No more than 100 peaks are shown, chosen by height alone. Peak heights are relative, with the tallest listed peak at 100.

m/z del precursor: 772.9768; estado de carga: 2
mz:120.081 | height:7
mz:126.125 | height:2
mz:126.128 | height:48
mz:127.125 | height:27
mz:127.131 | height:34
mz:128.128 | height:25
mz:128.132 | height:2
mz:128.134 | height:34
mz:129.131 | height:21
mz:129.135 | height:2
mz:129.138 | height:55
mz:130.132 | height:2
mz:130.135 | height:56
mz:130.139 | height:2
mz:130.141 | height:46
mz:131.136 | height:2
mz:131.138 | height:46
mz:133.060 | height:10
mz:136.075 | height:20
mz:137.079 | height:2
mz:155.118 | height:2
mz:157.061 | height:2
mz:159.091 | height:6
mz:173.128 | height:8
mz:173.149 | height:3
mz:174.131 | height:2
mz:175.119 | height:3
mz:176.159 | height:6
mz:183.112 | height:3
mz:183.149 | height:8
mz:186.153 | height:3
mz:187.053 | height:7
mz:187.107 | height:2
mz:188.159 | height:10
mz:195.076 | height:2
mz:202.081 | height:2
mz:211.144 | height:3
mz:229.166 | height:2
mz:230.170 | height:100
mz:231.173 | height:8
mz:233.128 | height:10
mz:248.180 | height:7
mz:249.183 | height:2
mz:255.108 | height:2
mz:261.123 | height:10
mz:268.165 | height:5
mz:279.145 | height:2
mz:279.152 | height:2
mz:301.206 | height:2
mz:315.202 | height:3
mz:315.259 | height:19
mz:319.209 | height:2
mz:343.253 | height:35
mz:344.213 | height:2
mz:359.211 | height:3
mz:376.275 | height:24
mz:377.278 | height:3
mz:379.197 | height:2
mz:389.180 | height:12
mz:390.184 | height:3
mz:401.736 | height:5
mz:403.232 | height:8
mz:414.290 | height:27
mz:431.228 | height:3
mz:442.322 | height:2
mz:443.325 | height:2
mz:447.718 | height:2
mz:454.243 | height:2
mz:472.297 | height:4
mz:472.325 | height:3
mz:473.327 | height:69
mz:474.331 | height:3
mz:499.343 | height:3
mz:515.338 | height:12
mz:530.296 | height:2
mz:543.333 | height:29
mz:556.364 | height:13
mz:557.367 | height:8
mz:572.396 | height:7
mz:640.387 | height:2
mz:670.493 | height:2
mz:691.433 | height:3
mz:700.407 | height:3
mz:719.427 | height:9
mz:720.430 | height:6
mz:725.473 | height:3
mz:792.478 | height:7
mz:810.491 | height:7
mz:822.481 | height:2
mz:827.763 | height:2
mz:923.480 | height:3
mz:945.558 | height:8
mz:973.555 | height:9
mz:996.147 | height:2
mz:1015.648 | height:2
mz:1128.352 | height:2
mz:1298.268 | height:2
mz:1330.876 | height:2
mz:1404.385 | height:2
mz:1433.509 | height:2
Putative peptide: [+229.1629]-LAEPIGYVPK[+229.1629] (0.99)
Monoisotopic mass: 1543.9380 Da | Explained intensity: 77% | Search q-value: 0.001 | Order not fixed by the main ion series: none
Marked peaks: 126.125 = reporter ion, 126.128 = reporter ion, 127.125 = reporter ion, 127.131 = reporter ion, 128.128 = reporter ion, 128.132 = reporter ion, 128.134 = reporter ion, 129.131 = reporter ion, 129.135 = reporter ion, 129.138 = reporter ion, 130.132 = reporter ion, 130.135 = reporter ion, 130.139 = reporter ion, 130.141 = reporter ion, 131.136 = reporter ion, 131.138 = reporter ion, 136.075 = imm(Y), 137.079 = imm(Y)+i, 183.149 = int. PI-CO, 211.144 = int. PI, 230.170 = whole tag, 231.173 = whole tag+i, 268.165 = int. PIG, 315.259 = a1, 343.253 = b1, 376.275 = y1, 377.278 = y1+i, 414.290 = b2, 431.228 = int. PIGY, 473.327 = y2, 474.331 = y2+i, 515.338 = a3, 530.296 = int. PIGYV, 543.333 = b3, 572.396 = y3, 640.387 = b4, 792.478 = y5, 810.491 = b6, 945.558 = a7, 973.555 = b7

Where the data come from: Cleaved with trypsin. Acquisition: HCD on Q Exactive.